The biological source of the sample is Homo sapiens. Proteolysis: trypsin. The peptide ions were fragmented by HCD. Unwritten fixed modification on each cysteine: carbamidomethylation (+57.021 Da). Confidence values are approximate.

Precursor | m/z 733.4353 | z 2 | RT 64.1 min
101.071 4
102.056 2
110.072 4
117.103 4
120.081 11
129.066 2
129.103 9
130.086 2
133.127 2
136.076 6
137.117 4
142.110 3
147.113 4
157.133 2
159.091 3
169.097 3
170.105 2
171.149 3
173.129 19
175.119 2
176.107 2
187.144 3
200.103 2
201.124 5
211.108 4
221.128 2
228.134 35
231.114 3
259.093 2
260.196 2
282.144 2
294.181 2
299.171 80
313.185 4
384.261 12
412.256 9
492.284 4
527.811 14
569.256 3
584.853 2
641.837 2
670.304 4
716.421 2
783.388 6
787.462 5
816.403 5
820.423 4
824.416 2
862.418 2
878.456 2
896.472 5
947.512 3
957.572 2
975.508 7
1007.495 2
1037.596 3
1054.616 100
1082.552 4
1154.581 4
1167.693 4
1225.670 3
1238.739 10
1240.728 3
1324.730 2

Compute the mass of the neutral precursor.
The value is 1464.856 Da, the product of (m/z − 1.00728) and 2.

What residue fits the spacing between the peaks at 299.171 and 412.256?
The observed gap, 113.085, agrees with the residue mass of leucine or isoleucine (L/I), 113.084.

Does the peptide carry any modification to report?
No modification to report.

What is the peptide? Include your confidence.
  VQAIPAVANWIKR (very strong, 99%)

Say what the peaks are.
175.119 y1 | 716.421 y5 | 787.462 y6 | 957.572 y8 | 1054.616 y9 | 527.811 y9(2+) | 1167.693 y10 | 1238.739 y11 | 228.134 b2 | 299.171 b3 | 412.256 b4 | 1037.596 y9-NH3 | 211.108 b2-NH3 | 282.144 b3-NH3 | 492.284 b5-NH3 | 384.261 a4 | 169.097 int. PA | 200.103 int. QA | 313.185 int. QAI | 101.071 imm. Q | 159.091 imm. W

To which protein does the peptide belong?
Hematopoietic prostaglandin D synthase (HPGDS, O60760), residues 181 to 193.

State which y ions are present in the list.
y1, y5, y6, y8, y9, y10 and y11.